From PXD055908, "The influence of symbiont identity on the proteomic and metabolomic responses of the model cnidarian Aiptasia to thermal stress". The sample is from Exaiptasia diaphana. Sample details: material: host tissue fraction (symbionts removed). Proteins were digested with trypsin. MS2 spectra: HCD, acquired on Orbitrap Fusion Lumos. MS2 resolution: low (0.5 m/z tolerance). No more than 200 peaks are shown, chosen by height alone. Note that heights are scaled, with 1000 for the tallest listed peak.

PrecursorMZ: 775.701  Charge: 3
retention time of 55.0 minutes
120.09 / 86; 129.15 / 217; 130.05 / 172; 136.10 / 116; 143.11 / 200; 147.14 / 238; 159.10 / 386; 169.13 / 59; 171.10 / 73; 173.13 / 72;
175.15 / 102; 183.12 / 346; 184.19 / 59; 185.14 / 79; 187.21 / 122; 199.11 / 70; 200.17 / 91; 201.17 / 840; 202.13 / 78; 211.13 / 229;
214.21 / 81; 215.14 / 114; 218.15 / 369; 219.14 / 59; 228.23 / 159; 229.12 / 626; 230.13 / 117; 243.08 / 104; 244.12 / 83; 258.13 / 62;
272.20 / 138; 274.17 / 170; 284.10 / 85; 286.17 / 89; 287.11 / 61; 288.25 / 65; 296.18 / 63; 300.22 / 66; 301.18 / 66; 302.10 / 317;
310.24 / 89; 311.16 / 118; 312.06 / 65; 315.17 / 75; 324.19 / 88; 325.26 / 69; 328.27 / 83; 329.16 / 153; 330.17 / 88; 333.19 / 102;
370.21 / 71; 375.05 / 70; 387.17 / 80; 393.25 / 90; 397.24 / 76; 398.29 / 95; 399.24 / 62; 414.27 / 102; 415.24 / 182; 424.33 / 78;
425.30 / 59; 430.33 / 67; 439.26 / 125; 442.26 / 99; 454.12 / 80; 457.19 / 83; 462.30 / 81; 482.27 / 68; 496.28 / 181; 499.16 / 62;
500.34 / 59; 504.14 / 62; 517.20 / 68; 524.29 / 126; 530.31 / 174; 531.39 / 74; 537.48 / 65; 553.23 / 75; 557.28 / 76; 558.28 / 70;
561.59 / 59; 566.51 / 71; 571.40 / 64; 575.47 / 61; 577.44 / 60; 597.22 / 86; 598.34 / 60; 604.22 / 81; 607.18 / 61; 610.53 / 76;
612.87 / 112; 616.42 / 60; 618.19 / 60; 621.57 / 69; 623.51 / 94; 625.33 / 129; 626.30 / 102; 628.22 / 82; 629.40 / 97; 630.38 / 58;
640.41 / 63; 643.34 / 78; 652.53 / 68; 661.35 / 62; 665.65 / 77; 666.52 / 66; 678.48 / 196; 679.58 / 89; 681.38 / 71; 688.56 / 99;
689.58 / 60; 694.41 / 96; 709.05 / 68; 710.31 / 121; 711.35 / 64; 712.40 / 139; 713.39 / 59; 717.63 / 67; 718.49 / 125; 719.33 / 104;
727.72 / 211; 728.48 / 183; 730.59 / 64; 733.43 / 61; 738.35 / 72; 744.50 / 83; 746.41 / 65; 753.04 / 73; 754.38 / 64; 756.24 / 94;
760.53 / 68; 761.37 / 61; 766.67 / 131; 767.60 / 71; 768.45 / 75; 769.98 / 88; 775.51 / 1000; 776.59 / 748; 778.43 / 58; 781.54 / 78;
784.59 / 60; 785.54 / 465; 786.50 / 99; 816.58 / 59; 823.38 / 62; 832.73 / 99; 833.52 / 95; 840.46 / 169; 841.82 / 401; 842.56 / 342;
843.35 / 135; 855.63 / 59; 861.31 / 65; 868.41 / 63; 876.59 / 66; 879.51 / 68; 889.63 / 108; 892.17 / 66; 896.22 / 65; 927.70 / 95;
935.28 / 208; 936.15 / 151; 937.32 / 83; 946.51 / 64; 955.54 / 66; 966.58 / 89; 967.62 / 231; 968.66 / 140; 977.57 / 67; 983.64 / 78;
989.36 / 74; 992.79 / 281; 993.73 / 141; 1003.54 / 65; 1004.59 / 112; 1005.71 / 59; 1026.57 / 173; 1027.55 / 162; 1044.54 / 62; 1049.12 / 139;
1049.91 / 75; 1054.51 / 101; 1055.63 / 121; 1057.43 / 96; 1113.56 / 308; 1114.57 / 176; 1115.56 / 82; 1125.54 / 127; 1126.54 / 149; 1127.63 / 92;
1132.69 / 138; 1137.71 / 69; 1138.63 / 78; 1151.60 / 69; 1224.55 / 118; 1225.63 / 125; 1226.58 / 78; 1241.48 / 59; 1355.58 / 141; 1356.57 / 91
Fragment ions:
m/z 147.14: y1 +K
m/z 218.15: y2 +A
m/z 333.19: y3 +D
m/z 496.28: y4 +Y
m/z 625.33: y5 +E
m/z 712.40: y6 +S
m/z 840.46: y7 +K
m/z 955.54: y8 +D
m/z 1026.57: y9 +A
m/z 1113.56: y10 +S
m/z 557.28: y10²⁺
m/z 621.57: y11²⁺ +Q
m/z 1355.58: y12 +N
m/z 678.48: y12²⁺
m/z 785.54: y14²⁺ +DV
m/z 841.82: y15²⁺ +L
m/z 992.79: y17²⁺ +DW
m/z 1049.12: y18²⁺ +I
m/z 229.12: b2 +EV
m/z 457.19: b4 +ID
m/z 643.34: b5 +W
m/z 1054.51: b18²⁺
m/z 129.15: y1-H2O
m/z 200.17: y2-H2O
m/z 315.17: y3-H2O
m/z 823.38: y7-NH3
m/z 211.13: b2-H2O
m/z 324.19: b3-H2O
m/z 439.26: b4-H2O
m/z 201.17: a2
m/z 136.10: imm Y
m/z 159.10: imm W
m/z 713.39: y6 iso1
m/z 1114.57: y10 iso1
m/z 1356.57: y12 iso1
Sequence: EVIDWLDVNQSADKSEYDAK, 99%
Mods: none
Calculated mass: 2324.0808 Da
Share of listed intensity explained: 29%
Bonds covered: 17 of 19
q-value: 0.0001
Observed mass: 2324.081 Da
Order not fixed by the main ion series: E1-V2, D7-V8